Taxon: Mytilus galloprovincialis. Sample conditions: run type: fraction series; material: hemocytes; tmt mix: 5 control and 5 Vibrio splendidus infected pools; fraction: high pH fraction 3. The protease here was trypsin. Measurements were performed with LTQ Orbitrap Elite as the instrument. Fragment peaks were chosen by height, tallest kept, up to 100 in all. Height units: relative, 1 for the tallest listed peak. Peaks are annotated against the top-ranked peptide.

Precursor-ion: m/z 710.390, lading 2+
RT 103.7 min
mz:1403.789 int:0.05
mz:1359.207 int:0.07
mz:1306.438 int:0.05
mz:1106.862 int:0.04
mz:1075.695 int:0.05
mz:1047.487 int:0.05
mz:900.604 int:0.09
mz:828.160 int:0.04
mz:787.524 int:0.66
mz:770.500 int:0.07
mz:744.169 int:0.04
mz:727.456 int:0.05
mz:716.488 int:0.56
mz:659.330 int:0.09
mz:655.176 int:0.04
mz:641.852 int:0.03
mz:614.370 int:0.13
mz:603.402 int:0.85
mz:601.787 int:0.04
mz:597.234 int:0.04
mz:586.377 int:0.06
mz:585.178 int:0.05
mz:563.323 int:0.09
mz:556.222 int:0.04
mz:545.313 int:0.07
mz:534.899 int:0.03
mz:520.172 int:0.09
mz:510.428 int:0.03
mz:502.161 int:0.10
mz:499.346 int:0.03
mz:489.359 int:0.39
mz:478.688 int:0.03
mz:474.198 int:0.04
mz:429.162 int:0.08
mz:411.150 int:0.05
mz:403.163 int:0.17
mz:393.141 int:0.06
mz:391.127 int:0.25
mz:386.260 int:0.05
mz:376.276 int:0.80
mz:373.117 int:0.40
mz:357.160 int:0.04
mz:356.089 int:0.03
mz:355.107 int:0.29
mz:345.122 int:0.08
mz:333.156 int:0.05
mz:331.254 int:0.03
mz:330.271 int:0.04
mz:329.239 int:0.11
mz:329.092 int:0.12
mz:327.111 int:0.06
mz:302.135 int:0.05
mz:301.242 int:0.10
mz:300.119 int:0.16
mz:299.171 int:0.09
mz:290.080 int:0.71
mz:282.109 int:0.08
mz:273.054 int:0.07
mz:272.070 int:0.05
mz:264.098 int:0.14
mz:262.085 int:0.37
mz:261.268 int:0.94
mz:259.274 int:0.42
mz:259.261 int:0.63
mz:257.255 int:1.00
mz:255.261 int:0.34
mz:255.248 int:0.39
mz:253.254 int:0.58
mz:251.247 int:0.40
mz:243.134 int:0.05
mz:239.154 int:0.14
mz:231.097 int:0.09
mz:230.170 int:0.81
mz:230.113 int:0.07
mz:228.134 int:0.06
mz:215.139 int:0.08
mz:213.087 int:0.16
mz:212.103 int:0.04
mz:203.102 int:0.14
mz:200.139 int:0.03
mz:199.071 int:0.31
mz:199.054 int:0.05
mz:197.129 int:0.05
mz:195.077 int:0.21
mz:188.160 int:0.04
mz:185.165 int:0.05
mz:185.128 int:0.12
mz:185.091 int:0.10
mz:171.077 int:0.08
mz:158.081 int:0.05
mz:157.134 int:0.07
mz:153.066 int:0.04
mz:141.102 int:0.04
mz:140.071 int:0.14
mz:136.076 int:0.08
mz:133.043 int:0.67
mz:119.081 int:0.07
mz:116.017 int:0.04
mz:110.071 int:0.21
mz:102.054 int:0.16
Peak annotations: a1 102.054 | immonium C(cam) 133.043 | a2 203.102 | b2-H2O 213.087 | tag ion 230.170 | b2 231.097 | internal AIN 299.171 | b3-H2O 373.117 | y1 376.276 | b3 391.127 | internal C[+57.0215]EI 403.163 | internal C[+57.0215]EIA 474.198 | y2 489.359 | b4-H2O 502.161 | b4 520.172 | y3-NH3 586.377 | y3 603.402 | y4 716.488 | y5-NH3 770.500 | y5 787.524 | y6 900.604
Candidate: ETC[+57.0215]EIAINIK[+229.1629]
Conf.: 99%
Mods: carbamidomethylation on C3 and a TMT 6/10/11-plex tag on K10
Molecular formula: C58[13C]4H107N14[15N]O20S
Matched intensity: 38%
Bond coverage: 8 of 9
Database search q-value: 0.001
Order not shown by the fragments: E1-T2